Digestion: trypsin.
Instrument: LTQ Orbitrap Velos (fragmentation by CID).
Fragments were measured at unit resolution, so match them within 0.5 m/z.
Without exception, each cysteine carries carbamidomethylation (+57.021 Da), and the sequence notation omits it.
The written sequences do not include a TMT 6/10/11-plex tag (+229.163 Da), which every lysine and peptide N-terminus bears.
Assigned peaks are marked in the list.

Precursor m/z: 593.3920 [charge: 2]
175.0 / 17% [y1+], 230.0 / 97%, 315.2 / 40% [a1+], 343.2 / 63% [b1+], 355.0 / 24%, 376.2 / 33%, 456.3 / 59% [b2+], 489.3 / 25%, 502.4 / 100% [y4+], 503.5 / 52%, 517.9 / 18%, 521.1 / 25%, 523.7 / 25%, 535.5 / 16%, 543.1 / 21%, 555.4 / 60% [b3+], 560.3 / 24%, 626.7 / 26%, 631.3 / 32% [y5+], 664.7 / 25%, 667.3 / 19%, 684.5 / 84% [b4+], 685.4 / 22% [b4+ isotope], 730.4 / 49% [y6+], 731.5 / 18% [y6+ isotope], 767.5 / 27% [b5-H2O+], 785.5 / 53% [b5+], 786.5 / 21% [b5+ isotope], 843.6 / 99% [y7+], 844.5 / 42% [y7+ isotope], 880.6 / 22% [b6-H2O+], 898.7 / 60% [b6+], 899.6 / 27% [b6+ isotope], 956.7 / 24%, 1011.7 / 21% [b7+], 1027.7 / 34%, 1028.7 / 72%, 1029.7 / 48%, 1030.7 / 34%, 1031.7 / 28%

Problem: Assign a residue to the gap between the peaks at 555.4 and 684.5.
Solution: Gap: 129.1 | Match: glutamate (E) | Residue mass: 129.0

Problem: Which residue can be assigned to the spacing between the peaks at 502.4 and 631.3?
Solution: The spacing of 128.9 matches glutamate (E), whose residue mass is 129.0.

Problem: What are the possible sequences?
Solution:
#1 ILVETLLR 99%

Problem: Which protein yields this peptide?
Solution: Coiled-coil domain-containing protein 40 (PECAL_4P16310, A0A8J2STC7), residues 77 to 84.

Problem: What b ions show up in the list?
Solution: b1, b2, b3, b4, b5, b6 and b7.